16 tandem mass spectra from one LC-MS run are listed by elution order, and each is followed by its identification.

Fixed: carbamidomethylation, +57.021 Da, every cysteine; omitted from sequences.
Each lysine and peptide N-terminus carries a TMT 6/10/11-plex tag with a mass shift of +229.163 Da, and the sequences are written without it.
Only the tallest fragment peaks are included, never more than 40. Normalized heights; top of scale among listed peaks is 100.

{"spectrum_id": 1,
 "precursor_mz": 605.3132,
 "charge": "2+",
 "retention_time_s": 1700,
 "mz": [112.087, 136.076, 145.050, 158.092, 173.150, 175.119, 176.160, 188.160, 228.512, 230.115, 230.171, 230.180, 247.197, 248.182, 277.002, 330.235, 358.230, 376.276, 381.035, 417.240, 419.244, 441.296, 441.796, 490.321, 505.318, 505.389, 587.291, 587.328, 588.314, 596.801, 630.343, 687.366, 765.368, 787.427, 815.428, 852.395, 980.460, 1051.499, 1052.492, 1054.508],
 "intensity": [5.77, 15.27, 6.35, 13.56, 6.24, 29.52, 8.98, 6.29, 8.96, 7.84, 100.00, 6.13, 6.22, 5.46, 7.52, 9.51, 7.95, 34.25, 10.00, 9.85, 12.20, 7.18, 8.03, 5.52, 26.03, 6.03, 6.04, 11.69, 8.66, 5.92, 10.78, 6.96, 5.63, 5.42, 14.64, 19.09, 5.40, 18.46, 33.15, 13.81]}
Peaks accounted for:
mz,ion
175.12,y1
765.37,y8
852.40,y9
358.23,b1
630.34,b5
687.37,b6
815.43,b7
158.09,y1-NH3
330.24,a1
787.43,a7
596.80,precursor-NH3^2
112.09,imm. R-NH3
136.08,imm. Y
230.17,tag ion
Possible sequences:
1) QSGGAGQYGR (99%)
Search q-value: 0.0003

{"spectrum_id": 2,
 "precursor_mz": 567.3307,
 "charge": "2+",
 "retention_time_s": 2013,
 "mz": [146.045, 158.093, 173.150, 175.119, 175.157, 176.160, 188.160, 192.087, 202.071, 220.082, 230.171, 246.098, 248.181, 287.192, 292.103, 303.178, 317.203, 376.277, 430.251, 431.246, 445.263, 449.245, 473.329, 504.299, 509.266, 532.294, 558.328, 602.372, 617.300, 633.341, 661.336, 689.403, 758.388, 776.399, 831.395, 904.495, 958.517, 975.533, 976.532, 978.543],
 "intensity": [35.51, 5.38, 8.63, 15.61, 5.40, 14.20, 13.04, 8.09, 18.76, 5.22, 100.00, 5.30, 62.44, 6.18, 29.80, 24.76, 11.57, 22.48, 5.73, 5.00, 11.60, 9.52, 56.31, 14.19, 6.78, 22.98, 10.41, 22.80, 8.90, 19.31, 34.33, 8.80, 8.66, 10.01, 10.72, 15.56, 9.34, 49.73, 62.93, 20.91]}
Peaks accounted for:
mz,ion
376.28,y1
473.33,y2
602.37,y3
287.19,b1
431.25,b3
532.29,b4
661.34,b5
758.39,b6
504.30,a4
633.34,a5
558.33,precursor-H2O^2
230.17,tag ion
Possible sequences:
1) GSGTEPK (99%)
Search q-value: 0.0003

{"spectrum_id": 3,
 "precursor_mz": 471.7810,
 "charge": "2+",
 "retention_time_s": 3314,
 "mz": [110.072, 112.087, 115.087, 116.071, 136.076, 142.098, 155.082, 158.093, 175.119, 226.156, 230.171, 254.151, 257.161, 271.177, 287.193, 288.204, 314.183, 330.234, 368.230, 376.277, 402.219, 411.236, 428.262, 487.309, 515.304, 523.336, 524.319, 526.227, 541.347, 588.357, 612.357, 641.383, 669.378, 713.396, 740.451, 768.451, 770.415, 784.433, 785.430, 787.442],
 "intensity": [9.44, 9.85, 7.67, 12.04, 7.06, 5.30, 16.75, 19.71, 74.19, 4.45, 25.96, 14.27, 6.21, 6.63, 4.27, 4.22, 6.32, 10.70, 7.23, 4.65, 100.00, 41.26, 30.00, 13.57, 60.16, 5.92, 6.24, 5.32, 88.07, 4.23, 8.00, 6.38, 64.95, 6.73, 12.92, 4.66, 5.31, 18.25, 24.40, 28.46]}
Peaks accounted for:
mz,ion
175.12,y1
428.26,y4
541.35,y5
271.18,y5^2
287.19,b1
402.22,b2
515.30,b3
612.36,b4
669.38,b5
768.45,b6
158.09,y1-NH3
257.16,y2-NH3
314.18,y3-NH3
411.24,y4-NH3
524.32,y5-NH3
487.31,a3
641.38,a5
740.45,a6
155.08,int(PG)
254.15,int(PGV)
112.09,imm. R-NH3
230.17,tag ion
Possible sequences:
1) GDIPGVR (99%)
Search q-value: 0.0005

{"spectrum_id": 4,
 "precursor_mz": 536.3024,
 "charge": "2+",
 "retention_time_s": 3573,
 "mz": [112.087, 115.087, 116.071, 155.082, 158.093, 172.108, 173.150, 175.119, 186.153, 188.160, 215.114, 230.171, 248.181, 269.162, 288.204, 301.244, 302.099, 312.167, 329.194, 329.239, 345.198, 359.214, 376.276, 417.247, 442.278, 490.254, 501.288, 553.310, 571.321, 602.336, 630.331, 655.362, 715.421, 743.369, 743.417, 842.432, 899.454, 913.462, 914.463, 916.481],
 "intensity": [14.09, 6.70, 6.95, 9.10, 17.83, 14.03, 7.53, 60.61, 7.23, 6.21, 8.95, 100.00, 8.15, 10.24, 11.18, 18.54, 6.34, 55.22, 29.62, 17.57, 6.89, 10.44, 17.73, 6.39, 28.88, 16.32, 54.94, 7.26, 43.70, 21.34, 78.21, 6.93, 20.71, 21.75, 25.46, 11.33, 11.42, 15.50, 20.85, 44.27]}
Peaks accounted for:
mz,ion
175.12,y1
329.19,y3
442.28,y4
571.32,y5
743.37,y7
329.24,b1
501.29,b3
630.33,b4
743.42,b5
158.09,y1-NH3
215.11,y2-NH3
312.17,y3-NH3
553.31,y5-H2O
301.24,a1
602.34,a4
715.42,a5
155.08,int(PG)
302.10,int(GDE)
112.09,imm. R-NH3
230.17,tag ion
Possible sequences:
1) VGDELPGR (99%)
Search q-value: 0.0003

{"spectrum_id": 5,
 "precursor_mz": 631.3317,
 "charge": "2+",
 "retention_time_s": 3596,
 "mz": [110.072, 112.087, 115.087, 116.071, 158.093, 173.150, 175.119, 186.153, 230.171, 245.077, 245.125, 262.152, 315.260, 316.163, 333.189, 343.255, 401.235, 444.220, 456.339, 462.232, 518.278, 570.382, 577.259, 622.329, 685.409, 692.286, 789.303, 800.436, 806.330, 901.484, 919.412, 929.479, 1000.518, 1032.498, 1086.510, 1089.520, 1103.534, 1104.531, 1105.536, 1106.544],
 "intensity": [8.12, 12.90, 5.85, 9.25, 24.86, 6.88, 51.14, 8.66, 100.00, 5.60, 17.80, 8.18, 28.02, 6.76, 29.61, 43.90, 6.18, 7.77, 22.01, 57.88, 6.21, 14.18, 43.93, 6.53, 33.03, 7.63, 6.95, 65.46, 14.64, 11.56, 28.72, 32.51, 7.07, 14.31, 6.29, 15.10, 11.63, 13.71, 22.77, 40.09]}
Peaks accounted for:
mz,ion
175.12,y1
262.15,y2
333.19,y3
462.23,y4
577.26,y5
692.29,y6
806.33,y7
919.41,y8
343.26,b1
456.34,b2
570.38,b3
685.41,b4
800.44,b5
929.48,b6
1000.52,b7
158.09,y1-NH3
245.13,y2-NH3
316.16,y3-NH3
444.22,y4-H2O
789.30,y7-NH3
315.26,a1
901.48,a6
622.33,precursor-H2O^2
245.08,int(DE)
112.09,imm. R-NH3
230.17,tag ion
Possible sequences:
1) LLNDDEASR (99%)
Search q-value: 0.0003

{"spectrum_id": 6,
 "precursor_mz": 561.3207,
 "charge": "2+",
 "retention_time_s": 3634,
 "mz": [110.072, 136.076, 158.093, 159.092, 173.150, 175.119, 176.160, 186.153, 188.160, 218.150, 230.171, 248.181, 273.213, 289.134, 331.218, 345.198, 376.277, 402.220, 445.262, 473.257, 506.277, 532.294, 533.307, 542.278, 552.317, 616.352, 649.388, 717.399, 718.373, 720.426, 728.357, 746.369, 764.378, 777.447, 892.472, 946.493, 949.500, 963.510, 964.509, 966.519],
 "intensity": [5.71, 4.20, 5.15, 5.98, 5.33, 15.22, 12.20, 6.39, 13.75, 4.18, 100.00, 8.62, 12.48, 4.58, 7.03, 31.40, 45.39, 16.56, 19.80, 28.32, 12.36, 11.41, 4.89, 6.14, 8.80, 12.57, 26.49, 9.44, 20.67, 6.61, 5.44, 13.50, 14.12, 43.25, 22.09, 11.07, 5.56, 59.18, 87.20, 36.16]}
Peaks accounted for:
mz,ion
175.12,y1
506.28,y4
331.22,b1
616.35,b4
717.40,b5
158.09,y1-NH3
289.13,y2-NH3
230.17,tag ion
Possible sequences:
1) TVADTVMR (90%)
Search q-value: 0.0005

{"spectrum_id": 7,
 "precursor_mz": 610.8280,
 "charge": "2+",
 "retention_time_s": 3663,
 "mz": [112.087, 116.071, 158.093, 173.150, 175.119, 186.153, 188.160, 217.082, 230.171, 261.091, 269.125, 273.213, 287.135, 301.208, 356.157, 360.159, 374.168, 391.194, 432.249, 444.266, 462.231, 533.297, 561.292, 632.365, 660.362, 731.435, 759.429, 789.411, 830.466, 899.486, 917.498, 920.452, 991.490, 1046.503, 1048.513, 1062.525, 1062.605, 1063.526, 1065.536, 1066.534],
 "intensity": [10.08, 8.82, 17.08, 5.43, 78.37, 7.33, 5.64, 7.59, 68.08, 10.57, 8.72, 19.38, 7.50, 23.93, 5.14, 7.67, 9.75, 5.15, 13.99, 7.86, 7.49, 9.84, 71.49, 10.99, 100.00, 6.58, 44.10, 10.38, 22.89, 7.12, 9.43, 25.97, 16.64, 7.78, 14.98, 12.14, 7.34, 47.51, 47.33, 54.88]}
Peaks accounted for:
mz,ion
175.12,y1
391.19,y3
462.23,y4
789.41,y7
920.45,y8
301.21,b1
432.25,b2
561.29,b3
660.36,b4
759.43,b5
830.47,b6
917.50,b7
158.09,y1-NH3
287.14,y2-NH3
374.17,y3-NH3
899.49,b7-H2O
273.21,a1
533.30,a3
632.37,a4
731.44,a5
217.08,int(SE)
261.09,int(ME)
360.16,int(MEV)
112.09,imm. R-NH3
230.17,tag ion
Possible sequences:
1) AMEVVASER (99%)
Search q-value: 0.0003

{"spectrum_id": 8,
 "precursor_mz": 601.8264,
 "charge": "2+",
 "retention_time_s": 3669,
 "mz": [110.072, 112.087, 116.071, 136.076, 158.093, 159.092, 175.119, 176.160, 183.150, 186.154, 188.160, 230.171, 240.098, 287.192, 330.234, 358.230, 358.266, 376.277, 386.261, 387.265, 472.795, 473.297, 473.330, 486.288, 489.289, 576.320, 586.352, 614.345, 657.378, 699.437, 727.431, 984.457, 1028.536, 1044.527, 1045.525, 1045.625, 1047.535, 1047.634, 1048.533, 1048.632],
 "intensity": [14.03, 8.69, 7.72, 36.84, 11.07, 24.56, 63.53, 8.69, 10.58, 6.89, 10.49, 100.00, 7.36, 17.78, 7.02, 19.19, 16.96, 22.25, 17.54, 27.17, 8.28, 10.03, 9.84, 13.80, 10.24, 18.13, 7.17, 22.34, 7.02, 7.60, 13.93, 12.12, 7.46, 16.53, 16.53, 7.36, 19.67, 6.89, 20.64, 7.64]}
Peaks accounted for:
mz,ion
175.12,y1
358.23,b1
486.29,b2
614.35,b3
727.43,b4
1028.54,b6
158.09,y1-NH3
330.23,a1
586.35,a3
699.44,a4
112.09,imm. R-NH3
159.09,imm. W
230.17,tag ion
Possible sequences:
1) QQQLWDR (95%)
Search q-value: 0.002

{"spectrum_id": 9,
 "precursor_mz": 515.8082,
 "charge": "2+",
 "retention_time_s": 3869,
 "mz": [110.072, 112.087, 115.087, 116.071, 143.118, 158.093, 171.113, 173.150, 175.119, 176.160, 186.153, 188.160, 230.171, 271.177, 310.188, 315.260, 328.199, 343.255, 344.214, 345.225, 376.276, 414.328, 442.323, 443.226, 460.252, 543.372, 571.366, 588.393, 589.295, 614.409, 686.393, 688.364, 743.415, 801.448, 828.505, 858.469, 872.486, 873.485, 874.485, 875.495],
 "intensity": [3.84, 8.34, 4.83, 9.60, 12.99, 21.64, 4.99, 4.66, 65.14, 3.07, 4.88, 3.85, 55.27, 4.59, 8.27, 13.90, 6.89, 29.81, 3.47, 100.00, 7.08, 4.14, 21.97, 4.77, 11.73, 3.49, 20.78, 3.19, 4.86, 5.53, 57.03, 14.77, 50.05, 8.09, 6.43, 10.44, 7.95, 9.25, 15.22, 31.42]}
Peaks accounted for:
mz,ion
175.12,y1
345.23,y3
460.25,y4
589.30,y5
688.36,y6
343.26,b1
442.32,b2
571.37,b3
686.39,b4
743.42,b5
158.09,y1-NH3
271.18,y2-NH3
328.20,y3-NH3
443.23,y4-NH3
315.26,a1
414.33,a2
543.37,a3
143.12,int(GI-CO)
171.11,int(GI)
112.09,imm. R-NH3
230.17,tag ion
Possible sequences:
1) LVEDGIR (99%)
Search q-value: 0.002

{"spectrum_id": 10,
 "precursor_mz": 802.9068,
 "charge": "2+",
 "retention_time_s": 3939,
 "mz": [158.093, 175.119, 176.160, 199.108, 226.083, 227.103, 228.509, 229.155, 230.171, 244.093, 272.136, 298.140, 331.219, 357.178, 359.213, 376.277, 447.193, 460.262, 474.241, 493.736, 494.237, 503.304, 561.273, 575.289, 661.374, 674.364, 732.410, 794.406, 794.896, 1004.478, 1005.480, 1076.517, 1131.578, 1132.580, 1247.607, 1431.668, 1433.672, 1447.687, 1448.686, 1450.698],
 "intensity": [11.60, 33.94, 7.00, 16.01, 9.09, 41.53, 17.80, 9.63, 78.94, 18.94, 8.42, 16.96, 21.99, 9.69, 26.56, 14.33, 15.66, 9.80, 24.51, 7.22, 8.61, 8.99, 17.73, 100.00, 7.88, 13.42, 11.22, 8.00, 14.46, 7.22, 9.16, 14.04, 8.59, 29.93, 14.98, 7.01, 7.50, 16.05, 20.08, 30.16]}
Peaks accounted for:
mz,ion
175.12,y1
1131.58,y10
359.21,b1
474.24,b2
561.27,b3
674.36,b4
1004.48,b7
158.09,y1-NH3
272.14,y2-NH3
331.22,a1
357.18,int(LEN)
230.17,tag ion
Possible sequences:
1) EDSLENSALQNR (99%)
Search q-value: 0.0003

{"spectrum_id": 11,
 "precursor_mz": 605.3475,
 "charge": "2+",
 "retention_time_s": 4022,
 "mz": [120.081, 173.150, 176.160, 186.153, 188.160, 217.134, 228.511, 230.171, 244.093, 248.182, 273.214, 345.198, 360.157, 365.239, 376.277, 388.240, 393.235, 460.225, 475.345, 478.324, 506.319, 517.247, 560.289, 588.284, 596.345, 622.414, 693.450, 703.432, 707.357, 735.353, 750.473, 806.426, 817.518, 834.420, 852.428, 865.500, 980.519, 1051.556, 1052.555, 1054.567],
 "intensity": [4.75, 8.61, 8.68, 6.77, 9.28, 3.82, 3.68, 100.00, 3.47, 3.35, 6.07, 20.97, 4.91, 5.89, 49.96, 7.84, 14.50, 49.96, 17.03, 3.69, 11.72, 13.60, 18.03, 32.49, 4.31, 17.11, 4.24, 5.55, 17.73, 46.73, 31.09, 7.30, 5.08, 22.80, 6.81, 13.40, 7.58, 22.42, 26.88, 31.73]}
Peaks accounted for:
mz,ion
376.28,y1
475.35,y2
622.41,y3
693.45,y4
750.47,y5
865.50,y6
345.20,b1
460.23,b2
517.25,b3
588.28,b4
735.35,b5
834.42,b6
560.29,a4
707.36,a5
806.43,a6
596.35,precursor-H2O^2
244.09,int(DGA)
120.08,imm. F
230.17,tag ion
Possible sequences:
1) DDGAFVK (99%)
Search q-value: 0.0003

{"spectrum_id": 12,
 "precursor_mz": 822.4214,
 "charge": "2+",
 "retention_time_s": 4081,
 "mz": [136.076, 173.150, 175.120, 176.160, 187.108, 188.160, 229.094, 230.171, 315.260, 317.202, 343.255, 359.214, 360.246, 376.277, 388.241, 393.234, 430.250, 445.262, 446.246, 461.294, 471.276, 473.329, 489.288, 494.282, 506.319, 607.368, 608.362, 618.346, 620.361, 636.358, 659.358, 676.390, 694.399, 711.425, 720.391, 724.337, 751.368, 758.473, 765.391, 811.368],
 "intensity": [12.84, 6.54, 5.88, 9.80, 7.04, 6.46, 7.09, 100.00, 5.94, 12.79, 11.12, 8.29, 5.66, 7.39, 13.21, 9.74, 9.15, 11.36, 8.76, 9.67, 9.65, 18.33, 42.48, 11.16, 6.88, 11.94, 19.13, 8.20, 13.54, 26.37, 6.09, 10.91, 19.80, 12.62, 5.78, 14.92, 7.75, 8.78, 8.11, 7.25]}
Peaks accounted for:
mz,ion
376.28,y1
473.33,y2
720.39,y4
317.20,b1
446.25,b2
724.34,b4
811.37,b5
136.08,imm. Y
230.17,tag ion
Possible sequences:
1) SEYDSISCPK (99%)
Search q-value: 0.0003

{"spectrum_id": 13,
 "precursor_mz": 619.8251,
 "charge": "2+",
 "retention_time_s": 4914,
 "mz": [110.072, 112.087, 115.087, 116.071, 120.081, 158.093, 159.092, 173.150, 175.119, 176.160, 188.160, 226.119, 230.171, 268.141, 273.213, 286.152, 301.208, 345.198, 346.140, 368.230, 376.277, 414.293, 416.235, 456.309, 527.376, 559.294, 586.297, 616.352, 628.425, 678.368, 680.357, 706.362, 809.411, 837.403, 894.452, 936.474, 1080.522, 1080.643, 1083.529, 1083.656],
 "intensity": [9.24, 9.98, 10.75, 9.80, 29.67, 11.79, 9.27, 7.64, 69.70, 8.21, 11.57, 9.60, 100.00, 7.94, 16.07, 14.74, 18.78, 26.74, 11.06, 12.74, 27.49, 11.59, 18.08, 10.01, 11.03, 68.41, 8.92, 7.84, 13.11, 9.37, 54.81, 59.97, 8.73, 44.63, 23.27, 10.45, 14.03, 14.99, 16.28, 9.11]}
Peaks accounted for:
mz,ion
175.12,y1
680.36,y5
894.45,y7
345.20,b1
559.29,b3
706.36,b4
837.40,b5
936.47,b6
158.09,y1-NH3
286.15,y2-NH3
678.37,a4
809.41,a5
112.09,imm. R-NH3
120.08,imm. F
230.17,tag ion
Possible sequences:
1) DVDFMVQR (99%)
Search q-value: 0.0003

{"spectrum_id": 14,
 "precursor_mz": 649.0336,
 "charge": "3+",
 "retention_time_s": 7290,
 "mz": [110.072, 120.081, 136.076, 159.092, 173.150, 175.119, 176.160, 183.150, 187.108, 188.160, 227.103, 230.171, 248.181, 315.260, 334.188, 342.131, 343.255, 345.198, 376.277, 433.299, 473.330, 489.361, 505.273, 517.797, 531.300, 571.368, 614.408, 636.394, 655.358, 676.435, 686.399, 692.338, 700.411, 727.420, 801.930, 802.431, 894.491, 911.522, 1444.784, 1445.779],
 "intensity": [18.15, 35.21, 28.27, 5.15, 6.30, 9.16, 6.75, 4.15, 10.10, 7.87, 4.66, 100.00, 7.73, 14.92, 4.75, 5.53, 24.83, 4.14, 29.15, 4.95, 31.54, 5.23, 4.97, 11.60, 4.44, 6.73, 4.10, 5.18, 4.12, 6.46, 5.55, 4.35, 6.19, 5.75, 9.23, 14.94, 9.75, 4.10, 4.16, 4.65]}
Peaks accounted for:
mz,ion
376.28,y1
473.33,y2
636.39,y3
911.52,y5
801.93,y11^2
343.26,b1
517.80,b7^2
655.36,b9^2
894.49,y5-NH3
676.44,b4-NH3
315.26,a1
227.10,int(PE)
342.13,int(PED)
692.34,int(PPRPED)
120.08,imm. F
136.08,imm. Y
230.17,tag ion
802.43,y11^2 isotope
Possible sequences:
1) LPPRPEDFQYPK (90%)
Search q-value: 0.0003

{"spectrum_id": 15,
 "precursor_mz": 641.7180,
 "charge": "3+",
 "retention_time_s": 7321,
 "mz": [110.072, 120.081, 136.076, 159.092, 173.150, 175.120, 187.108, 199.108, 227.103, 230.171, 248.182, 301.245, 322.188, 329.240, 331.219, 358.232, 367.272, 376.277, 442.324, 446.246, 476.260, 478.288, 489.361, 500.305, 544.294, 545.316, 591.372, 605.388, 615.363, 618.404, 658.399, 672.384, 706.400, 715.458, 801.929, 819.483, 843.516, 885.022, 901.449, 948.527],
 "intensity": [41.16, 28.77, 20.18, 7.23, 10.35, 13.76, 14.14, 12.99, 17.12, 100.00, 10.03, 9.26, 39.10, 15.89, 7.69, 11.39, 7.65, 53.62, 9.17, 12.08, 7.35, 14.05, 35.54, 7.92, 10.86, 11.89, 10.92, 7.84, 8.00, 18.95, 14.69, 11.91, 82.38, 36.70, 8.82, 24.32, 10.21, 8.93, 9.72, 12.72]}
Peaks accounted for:
mz,ion
376.28,y1
367.27,y2^2
329.24,b1
442.32,b2
605.39,b3
301.25,a1
136.08,imm. Y
230.17,tag ion
Possible sequences:
1) VLYVENQDKK (95%)
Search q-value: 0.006

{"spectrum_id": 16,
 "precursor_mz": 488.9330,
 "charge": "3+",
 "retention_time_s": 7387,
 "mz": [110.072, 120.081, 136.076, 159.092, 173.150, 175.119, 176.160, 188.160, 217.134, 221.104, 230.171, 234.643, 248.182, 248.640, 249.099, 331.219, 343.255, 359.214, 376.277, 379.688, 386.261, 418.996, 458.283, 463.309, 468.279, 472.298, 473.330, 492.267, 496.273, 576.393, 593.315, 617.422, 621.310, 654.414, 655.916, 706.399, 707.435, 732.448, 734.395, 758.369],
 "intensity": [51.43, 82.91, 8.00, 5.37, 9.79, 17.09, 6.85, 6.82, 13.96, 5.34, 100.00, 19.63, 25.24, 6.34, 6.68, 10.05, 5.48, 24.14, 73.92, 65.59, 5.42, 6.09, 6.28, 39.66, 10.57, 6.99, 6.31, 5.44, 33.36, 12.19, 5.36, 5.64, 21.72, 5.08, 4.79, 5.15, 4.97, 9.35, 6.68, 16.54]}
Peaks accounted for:
mz,ion
376.28,y1
463.31,y2
576.39,y3
707.44,y4
359.21,b1
496.27,b2
248.64,b2^2
758.37,b4
379.69,b4^2
331.22,a1
468.28,a2
110.07,imm. H
120.08,imm. F
230.17,tag ion
Possible sequences:
1) EHFDMLSK (99%)
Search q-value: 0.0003

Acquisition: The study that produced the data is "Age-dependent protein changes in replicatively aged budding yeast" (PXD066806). The sample was taken from Saccharomyces cerevisiae. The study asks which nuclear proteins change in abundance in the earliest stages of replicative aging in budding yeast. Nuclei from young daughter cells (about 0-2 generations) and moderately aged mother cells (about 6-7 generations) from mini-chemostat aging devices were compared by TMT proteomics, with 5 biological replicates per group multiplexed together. Sample details: strain: BY4743 (diploid); material: isolated nuclei. Digestion protease: trypsin. Spectra were acquired on Q Exactive.